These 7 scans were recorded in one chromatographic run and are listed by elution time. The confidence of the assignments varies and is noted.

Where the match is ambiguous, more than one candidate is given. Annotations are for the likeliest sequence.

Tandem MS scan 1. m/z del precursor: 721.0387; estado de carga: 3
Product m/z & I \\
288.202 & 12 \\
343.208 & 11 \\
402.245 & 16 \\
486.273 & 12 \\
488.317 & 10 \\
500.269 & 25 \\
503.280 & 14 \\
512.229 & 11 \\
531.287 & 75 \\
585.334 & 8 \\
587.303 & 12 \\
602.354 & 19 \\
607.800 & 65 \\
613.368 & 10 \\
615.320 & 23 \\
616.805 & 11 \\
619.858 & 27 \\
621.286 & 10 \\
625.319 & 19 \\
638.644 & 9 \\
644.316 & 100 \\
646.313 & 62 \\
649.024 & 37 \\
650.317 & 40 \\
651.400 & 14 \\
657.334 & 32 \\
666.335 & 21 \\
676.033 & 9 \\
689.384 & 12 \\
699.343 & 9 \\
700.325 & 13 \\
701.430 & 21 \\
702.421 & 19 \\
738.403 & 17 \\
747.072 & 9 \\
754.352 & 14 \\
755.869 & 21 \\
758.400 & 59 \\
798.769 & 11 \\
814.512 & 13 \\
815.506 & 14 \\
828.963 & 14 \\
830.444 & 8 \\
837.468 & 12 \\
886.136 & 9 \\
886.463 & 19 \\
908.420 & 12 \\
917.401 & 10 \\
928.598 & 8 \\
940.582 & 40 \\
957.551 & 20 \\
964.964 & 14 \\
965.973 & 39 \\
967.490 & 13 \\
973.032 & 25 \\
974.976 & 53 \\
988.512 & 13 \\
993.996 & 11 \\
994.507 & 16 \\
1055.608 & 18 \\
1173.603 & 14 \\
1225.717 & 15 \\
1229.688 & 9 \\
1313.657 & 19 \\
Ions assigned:
- y2 +LR, 288.202
- y3 +N, 402.245
- y4 +E, 531.287
- y5 +D, 646.313
- y9, 988.512
- y17++, 974.976
- y17+++, 650.317
- b10, 1173.603
- y6-H2O, 699.343
- y6-NH3, 700.325
- y17-H2O++, 965.973
- b12-H2O, 1313.657
Matches:
  VLPQ[Deamidated]ESQ[Deamidated]YLIGTIADENLR, favoured

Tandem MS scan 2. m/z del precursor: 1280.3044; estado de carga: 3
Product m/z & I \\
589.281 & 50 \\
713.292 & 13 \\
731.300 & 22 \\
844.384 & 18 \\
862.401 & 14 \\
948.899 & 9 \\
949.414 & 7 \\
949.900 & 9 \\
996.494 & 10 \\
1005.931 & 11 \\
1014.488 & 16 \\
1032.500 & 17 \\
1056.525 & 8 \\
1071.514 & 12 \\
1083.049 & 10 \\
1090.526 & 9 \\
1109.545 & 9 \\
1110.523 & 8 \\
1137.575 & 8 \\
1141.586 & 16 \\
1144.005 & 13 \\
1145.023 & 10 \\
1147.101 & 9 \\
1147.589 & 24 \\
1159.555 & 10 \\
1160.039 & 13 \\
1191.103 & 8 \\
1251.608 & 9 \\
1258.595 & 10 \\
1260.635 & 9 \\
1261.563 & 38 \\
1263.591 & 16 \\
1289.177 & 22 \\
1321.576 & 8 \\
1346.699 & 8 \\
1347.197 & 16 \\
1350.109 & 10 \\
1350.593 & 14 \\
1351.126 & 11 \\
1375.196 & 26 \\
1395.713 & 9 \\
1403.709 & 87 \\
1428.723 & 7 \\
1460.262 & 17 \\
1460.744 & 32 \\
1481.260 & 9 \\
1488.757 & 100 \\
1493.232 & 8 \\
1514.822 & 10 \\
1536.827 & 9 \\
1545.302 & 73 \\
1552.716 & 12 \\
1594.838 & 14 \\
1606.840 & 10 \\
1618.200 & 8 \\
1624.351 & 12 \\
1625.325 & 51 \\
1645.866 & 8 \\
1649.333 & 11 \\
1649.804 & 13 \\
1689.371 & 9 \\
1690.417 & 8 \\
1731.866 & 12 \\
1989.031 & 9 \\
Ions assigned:
- y5, 589.281
- y13, 1606.840
- y17++, 1056.525
- y19++ +GL, 1141.586
- y20++ +V, 1191.103
- y22++ +PV, 1289.177
- y23++ +D, 1346.699
- y24++ +G, 1375.196
- y25++ +G, 1403.709
- y26++ +L, 1460.262
- y27++ +G, 1488.757
- y28++ +I, 1545.302
- y29++ +V, 1594.838
- b9, 862.401
- b11 +GL, 1032.500
- b14 +GGD, 1261.563
- b31++, 1625.325
- b8-H2O, 731.300
- b9-H2O, 844.384
- b11-H2O, 1014.488
- b12-H2O, 1071.514
- y23++ iso1, 1347.197
Matches:
  SGMGESTVIGLGGDPVVGLNYIDILKQYEKDPDTEK with an M+1 precursor, probable

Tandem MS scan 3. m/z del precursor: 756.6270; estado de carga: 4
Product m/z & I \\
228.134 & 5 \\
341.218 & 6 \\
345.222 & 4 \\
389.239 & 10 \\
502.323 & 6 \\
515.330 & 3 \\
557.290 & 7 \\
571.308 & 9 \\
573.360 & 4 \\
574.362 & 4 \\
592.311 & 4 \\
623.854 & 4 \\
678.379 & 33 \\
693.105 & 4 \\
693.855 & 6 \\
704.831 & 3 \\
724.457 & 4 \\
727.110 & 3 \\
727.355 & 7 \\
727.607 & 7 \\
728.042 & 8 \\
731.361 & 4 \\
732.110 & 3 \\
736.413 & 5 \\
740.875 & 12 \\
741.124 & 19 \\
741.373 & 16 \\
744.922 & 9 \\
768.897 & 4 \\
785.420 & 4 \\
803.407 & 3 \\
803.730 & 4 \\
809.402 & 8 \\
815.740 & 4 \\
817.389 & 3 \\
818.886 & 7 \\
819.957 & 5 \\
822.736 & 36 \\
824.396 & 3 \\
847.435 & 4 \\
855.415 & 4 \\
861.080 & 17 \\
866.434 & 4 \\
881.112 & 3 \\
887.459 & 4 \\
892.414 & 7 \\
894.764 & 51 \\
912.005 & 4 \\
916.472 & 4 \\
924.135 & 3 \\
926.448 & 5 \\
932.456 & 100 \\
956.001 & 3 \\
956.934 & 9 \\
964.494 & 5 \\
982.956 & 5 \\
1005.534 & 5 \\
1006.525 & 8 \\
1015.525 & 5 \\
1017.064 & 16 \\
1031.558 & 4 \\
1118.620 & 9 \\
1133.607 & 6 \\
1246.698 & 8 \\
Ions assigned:
- y12++, 704.831
- y14++ +LD, 818.886
- y15++ +F, 892.414
- y16++ +E, 956.934
- y21+++, 822.736
- y22+++ +D, 861.080
- y23+++ +T, 894.764
- y24+++ +I, 932.456
- b2 +VQ, 228.134
- b3 +I, 341.218
- b5 +TD, 557.290
- b7 +PS, 741.373
Matches:
  VQITDPSKIQEFLDQESDTLKEMAEK with an M+1 precursor, probable

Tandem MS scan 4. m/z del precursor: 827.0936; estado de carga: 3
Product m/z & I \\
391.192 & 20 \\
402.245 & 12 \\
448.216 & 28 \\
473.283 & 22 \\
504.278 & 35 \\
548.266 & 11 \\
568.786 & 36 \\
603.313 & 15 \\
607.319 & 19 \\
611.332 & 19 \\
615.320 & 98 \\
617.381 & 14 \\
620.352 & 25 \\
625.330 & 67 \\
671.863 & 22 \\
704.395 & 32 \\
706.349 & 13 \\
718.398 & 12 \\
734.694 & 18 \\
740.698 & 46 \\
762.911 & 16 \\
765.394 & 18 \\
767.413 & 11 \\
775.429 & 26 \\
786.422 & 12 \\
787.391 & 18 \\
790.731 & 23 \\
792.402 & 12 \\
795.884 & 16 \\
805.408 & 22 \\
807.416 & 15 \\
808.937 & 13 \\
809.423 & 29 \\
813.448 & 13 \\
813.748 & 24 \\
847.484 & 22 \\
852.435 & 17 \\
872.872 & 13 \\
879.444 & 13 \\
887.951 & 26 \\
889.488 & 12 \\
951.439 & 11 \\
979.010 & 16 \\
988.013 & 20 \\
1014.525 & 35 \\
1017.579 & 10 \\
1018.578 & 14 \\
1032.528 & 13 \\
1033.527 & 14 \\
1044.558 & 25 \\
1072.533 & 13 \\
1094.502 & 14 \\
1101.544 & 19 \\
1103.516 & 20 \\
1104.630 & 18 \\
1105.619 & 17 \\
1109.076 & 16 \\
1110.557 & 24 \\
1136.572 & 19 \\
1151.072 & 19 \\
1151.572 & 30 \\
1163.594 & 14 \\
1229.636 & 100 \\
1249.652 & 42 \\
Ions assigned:
- y3 +ESR, 391.192
- y4 +L, 504.278
- y6 +SI, 704.395
- y7 +A, 775.429
- y11, 1229.636
- y11++, 615.320
- y12++ +L, 671.863
- y15++ +GDV, 807.416
- b12, 1136.572
- b12++, 568.786
- b13 +L, 1249.652
- b13++, 625.330
- b16++ +PDE, 795.884
- b17++ +I, 852.435
- b18++ +A, 887.951
- b20++ +SI, 988.013
- b21++ +L, 1044.558
- b22++ +E, 1109.076
- b16-NH3++, 787.391
- b18-NH3++, 879.444
- b20-H2O++, 979.010
Matches:
  TTLHVGANAGDVLPDEIASILESR with an M+1 precursor, probable

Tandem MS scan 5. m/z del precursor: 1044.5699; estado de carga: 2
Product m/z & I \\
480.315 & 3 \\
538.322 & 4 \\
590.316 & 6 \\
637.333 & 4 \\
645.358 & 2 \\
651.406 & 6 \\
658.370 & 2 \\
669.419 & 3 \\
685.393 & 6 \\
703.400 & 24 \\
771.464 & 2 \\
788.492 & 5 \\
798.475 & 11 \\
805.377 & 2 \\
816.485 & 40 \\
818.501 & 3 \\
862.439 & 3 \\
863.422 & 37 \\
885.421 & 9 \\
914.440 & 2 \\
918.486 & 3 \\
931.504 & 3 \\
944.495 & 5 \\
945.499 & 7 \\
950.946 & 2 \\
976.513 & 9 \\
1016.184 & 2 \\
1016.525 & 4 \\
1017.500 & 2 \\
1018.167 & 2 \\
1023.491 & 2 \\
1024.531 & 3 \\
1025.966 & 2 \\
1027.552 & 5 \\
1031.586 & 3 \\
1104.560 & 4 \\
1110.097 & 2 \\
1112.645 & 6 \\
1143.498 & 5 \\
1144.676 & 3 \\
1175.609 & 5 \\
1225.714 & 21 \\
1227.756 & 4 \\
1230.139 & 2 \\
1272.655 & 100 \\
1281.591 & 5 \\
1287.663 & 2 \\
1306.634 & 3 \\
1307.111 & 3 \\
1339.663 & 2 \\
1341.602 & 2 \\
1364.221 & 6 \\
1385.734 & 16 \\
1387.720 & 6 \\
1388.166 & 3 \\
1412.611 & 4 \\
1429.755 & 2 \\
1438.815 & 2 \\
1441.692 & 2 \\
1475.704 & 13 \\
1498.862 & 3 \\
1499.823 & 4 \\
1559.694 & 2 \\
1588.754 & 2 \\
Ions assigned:
- y7, 863.422
- y8 +I, 976.513
- y9 +Q, 1104.560
- y10 +A, 1175.609
- y11 +P, 1272.655
- y12 +L, 1385.734
- b5, 590.316
- b6 +I, 703.400
- b7 +L, 816.485
- b10 +PAQ, 1112.645
- b11 +I, 1225.714
- b6-H2O, 685.393
- b7-H2O, 798.475
- a7, 788.492
Matches:
  ILFSEILPAQIPFSEIN[Deamidated]R, favoured

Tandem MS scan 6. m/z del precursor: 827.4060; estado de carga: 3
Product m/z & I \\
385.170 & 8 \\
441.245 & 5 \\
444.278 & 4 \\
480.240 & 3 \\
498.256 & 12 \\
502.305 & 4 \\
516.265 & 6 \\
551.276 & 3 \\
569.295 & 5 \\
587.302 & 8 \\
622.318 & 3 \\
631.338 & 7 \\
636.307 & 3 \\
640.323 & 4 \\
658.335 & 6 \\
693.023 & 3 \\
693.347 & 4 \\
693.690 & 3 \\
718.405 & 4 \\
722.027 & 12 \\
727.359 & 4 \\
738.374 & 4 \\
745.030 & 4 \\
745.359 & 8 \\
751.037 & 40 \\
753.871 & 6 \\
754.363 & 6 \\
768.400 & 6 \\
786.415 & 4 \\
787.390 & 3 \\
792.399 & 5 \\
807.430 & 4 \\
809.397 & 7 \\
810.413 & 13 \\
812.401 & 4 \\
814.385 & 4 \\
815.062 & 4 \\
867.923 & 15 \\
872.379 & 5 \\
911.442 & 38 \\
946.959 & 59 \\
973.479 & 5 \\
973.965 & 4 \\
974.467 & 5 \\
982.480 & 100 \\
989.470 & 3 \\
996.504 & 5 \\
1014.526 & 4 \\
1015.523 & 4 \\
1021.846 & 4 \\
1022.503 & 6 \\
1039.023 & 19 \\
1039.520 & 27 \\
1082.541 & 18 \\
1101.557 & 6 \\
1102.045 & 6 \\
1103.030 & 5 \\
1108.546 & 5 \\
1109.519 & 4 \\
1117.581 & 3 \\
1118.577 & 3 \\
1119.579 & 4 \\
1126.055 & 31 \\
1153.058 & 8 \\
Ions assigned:
- y5, 631.338
- y6 +H, 768.400
- y7++ +L, 441.245
- y8 +N[Deamidated], 996.504
- y12++, 753.871
- y13++ +L, 810.413
- y14++ +D, 867.923
- y15++ +S, 911.442
- y16++ +A, 946.959
- y17++ +A, 982.480
- y18++ +L, 1039.023
- y19++ +S, 1082.541
- y19+++, 722.027
- y20++ +S, 1126.055
- y20+++, 751.037
- b5, 516.265
- b6 +A, 587.302
- b7 +A, 658.335
- b10 +SDL, 973.479
- b18++, 989.470
- b21++ +VLD, 1153.058
- y17-NH3++, 973.965
- b4-H2O, 385.170
- b5-H2O, 498.256
- b6-H2O, 569.295
- b7-H2O, 640.323
- b8-H2O, 727.359
- y17-NH3++ iso1, 974.467
- y18++ iso1, 1039.520
Matches:
  DLSSLAASDLHELMN[Deamidated]LHEVLDR with an M+1 precursor, probable

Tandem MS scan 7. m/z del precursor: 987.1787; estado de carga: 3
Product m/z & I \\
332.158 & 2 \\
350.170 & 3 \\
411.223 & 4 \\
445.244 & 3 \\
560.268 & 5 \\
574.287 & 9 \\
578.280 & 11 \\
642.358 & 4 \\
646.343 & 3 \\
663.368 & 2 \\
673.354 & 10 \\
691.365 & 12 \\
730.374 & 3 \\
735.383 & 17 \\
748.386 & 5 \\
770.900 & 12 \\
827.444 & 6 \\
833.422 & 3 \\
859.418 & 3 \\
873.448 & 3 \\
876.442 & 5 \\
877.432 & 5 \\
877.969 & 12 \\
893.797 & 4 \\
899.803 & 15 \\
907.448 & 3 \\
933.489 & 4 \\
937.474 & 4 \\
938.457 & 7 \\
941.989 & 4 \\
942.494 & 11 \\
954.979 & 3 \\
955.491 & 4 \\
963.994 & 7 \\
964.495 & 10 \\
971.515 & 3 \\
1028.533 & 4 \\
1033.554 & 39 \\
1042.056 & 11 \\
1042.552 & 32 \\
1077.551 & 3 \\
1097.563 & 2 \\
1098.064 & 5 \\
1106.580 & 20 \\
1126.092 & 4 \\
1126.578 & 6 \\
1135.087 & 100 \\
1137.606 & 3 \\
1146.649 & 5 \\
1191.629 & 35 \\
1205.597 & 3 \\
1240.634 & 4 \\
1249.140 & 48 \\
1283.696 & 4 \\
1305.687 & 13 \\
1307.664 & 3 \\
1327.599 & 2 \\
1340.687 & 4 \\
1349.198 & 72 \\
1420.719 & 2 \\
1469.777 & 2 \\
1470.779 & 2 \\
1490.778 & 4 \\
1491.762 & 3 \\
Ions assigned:
- y9, 1033.554
- y10 +I, 1146.649
- y11 +H, 1283.696
- y11++, 642.358
- y13 +GQ[Deamidated], 1469.777
- y13++, 735.383
- y14++ +A, 770.900
- y15++ +L, 827.444
- y16++ +T, 877.969
- y17++ +Q[Deamidated], 942.494
- y19++ +LS, 1042.552
- y20++ +Q, 1106.580
- y21++ +G, 1135.087
- y22++ +L, 1191.629
- y23++ +D, 1249.140
- y24++ +L, 1305.687
- y25++ +S, 1349.198
- y25+++, 899.803
- b3 +YVS, 350.170
- b5 +LD, 578.280
- b6 +L, 691.365
- b7 +G, 748.386
- b8 +Q, 876.442
- b11 +LSQ[Deamidated], 1205.597
- b14 +TLA, 1490.778
- b17++ +GQ[Deamidated]H, 907.448
- b18++ +I, 963.994
- y17-H2O++, 933.489
- y20-H2O++, 1097.563
- y20-NH3++, 1098.064
- y21-H2O++, 1126.092
- y21-NH3++, 1126.578
- y23-NH3++, 1240.634
- y25-NH3++, 1340.687
- b3-H2O, 332.158
- b4-H2O, 445.244
- b5-H2O, 560.268
- b6-H2O, 673.354
- b7-H2O, 730.374
- b8-NH3, 859.418
- b9-H2O, 971.515
- b18-H2O++, 954.979
- b18-NH3++, 955.491
- a6, 663.368
- b18++ iso1, 964.495
- y13 iso1, 1470.779
Matches:
  YVSLDLGQLSQ[Deamidated]TLAGQ[Deamidated]HIPETIEAFVK, favoured
  YVSLDLGQ[Deamidated]LSQTLAGQ[Deamidated]HIPETIEAFVK, outside chance
The doubt is over which residue is modified.

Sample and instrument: The enzyme used for digestion was trypsin. Peptides were fragmented with CID and the spectra were recorded on LTQ Orbitrap Velos.